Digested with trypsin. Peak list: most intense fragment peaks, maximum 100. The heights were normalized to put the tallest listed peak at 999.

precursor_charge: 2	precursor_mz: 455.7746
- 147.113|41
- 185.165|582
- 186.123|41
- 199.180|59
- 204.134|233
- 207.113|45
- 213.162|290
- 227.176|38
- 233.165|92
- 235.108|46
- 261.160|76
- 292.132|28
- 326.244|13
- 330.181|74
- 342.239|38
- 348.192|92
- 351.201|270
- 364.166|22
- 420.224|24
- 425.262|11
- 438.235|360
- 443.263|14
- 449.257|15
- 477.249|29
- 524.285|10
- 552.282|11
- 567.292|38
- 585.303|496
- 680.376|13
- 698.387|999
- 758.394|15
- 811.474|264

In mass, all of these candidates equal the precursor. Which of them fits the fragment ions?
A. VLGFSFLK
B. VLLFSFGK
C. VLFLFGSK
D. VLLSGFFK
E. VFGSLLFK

B, which is VLLFSFGK. Series b and y, matched ions: 4 for A, 9 for B, 5 for C, 6 for D and 2 for E.

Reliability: secure
Fragment annotation: {"y1": 147.113, "a2": 185.165, "y2-H2O": 186.123, "int(LL-CO)": 199.180, "y2": 204.134, "int(FS-CO)": 207.113, "b2": 213.162, "int(LL)": 227.176, "int(LF-CO)": 233.165, "int(FS)": 235.108, "int(LF)": 261.160, "int(SFG)": 292.132, "b3": 326.244, "int(LFS-H2O)": 330.181, "int(LFS)": 348.192, "y3": 351.201, "y4-H2O": 420.224, "y4": 438.235, "y5-H2O": 567.292, "y5": 585.303, "y6-H2O": 680.376, "y6": 698.387, "y7": 811.474}